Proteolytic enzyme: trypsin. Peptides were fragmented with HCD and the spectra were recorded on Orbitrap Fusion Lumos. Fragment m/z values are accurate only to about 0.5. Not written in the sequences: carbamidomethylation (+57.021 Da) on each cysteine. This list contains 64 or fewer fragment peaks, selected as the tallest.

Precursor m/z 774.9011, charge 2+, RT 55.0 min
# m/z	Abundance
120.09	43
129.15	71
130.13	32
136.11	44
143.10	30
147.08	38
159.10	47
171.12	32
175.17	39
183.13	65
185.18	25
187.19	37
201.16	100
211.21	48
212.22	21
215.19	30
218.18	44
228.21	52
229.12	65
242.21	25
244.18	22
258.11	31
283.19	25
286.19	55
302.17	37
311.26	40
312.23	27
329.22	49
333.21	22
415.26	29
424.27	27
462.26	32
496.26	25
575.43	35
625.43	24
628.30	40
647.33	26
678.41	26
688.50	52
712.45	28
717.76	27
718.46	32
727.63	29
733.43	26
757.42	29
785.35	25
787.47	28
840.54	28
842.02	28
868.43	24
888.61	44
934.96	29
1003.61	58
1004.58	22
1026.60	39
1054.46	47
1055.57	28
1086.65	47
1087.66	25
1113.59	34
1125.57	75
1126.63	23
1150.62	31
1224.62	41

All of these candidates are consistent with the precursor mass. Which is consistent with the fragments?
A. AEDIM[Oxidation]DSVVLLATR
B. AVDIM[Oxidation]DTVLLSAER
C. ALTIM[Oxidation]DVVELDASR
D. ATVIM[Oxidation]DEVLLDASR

Candidate B.

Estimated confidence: very strong, 99%
Matched peaks:
| m/z | ion |
|---|---|
| 143.10 | a2 |
| 171.12 | b2 |
| 175.17 | y1 |
| 258.11 | a3 |
| 286.19 | b3 |
| 462.26 | y4 |
| 575.43 | y5 |
| 688.50 | y6 |
| 787.47 | y7 |
| 888.61 | y8 |
| 1003.61 | y9 |
| 1004.58 | y9 isotope |
| 1087.66 | b10 |
| 1150.62 | y10 |